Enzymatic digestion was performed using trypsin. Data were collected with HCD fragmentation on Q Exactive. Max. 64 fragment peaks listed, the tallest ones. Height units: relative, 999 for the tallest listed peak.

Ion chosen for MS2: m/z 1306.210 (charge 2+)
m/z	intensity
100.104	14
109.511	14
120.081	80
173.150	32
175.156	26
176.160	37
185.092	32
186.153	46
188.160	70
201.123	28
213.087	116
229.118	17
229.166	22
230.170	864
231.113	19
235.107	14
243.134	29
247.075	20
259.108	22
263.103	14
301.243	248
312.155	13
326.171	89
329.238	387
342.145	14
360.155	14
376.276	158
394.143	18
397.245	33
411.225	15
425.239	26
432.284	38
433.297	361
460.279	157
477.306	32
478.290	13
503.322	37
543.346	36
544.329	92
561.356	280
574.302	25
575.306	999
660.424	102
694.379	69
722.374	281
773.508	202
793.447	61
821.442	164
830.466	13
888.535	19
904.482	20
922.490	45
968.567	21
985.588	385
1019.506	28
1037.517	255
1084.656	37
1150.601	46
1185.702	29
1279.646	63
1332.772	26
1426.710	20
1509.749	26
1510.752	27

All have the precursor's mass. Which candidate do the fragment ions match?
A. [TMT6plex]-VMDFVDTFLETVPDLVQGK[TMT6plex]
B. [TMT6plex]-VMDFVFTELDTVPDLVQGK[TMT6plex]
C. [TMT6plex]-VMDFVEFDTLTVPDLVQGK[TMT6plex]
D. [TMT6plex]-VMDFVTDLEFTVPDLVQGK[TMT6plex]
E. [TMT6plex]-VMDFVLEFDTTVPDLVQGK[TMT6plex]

Best fit: D
Matched fragment ions of the b and y series: 16 for A, 15 for B, 15 for C, 20 for D and 15 for E.

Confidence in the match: near certain, 99%
What each peak is: 575.306 (b3), 230.170 (cleaved tag), 329.238 (b1), 985.588 (y7), 433.297 (y2), 722.374 (b4), 561.356 (y3), 1037.517 (b7), 301.243 (a1), 773.508 (y5), 821.442 (b5), 376.276 (y1), 460.279 (b2), 213.087 (int(PD)), 660.424 (y4), 544.329 (y3-NH3), 326.171 (int(PDL)), 120.081 (F immonium), 694.379 (a4), 1279.646 (b9), 793.447 (a5), 1150.601 (b8), 922.490 (b6), 432.284 (a2), 1084.656 (y8), 543.346 (y3-H2O), 185.092 (int(PD-CO)), 243.134 (int(LE)), 1185.702 (y9), 201.123 (int(VT)), 1019.506 (b7-H2O), 1510.752 (b11-H2O iso1), 1509.749 (b11-H2O), 425.239 (int(VPDL)), 1332.772 (y10), 968.567 (y7-NH3), 1426.710 (b10), 904.482 (b6-H2O), 247.075 (int(MD)), 888.535 (y6), 394.143 (int(MDF)), 229.118 (int(DL)), 235.107 (int(DF-CO)), 263.103 (int(DF)), 312.155 (int(VPD))